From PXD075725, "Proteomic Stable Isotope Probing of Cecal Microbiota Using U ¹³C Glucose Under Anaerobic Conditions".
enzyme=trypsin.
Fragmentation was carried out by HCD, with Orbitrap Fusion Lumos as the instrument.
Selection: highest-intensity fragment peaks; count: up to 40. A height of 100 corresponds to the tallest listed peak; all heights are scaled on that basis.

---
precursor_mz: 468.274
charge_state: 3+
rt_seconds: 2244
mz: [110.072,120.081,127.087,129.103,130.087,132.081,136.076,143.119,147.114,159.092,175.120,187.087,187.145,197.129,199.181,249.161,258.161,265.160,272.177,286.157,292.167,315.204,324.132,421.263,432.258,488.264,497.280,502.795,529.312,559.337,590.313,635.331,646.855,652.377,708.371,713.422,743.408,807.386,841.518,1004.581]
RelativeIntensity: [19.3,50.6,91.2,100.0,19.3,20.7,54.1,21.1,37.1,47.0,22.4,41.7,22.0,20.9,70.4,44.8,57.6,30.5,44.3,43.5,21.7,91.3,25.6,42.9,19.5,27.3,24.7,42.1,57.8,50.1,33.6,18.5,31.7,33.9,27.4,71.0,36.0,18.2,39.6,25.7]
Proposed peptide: VWIYKGEVLPAK (prob. 99%)
Chemical formula: C69H107N15O16
Matched intensity: 49%
Backbone bonds with an ion: 7 of 11
Precursor neutral mass: 1401.800 Da
Order not shown by the fragments: G6-L9, P10-A11
Assignments: y1-H2O = 129.103 | y3 = 315.204 | y7 = 713.422 | a2 = 258.161 | imm(Y) = 136.076 | y10^2+ = 559.337 | imm(W) = 159.092 | b2 = 286.157 | y8^2+ = 421.263 | y9^2+ = 502.795 | y8 = 841.518 | y1 = 147.114 | y11^2+ = 652.377 | y9 = 1004.581 | internal-YK = 292.167 | y1-NH3 = 130.087